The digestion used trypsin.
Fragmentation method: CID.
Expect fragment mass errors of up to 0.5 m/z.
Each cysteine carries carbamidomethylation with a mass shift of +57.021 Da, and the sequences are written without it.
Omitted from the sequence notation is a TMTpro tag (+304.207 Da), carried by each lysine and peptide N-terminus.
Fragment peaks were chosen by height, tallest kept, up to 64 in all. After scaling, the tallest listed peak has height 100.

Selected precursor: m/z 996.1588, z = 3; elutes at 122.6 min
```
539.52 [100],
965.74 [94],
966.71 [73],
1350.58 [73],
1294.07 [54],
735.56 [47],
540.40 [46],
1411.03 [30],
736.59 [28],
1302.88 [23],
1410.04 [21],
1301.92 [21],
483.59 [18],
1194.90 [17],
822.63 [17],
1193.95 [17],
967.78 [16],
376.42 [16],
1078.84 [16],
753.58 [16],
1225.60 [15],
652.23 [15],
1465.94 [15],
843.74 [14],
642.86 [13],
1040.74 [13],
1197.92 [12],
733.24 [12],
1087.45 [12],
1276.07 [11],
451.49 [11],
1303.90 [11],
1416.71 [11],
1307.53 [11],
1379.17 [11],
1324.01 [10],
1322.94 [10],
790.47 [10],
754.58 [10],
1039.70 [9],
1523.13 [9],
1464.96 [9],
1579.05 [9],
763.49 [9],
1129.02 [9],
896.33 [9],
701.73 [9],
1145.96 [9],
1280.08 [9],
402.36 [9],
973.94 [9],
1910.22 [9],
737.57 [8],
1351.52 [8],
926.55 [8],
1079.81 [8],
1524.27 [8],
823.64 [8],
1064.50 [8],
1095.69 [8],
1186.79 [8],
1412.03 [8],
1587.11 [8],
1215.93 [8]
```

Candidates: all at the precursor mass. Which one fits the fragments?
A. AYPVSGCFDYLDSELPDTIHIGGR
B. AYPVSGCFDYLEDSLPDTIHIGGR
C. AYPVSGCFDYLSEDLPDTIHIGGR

AYPVSGCFDYLSEDLPDTIHIGGR, listed as C.

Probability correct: 0.99
Marked peaks: 539.52 = y5 or b2, 965.74 = y9, 966.71 = y9 13C, 735.56 = b4, 1410.04 = y13, 1301.92 = b9, 483.59 = y9 2+, 822.63 = b5, 1193.95 = y11, 376.42 = b1, 1078.84 = y10, 753.58 = y7, 843.74 = y15 2+, 733.24 = b10 2+, 1324.01 = y12 13C, 1322.94 = y12, 754.58 = y7 13C, 1039.70 = b7, 1464.96 = b10, 402.36 = y4, 1079.81 = y10 13C, 823.64 = b5 13C, 1186.79 = b8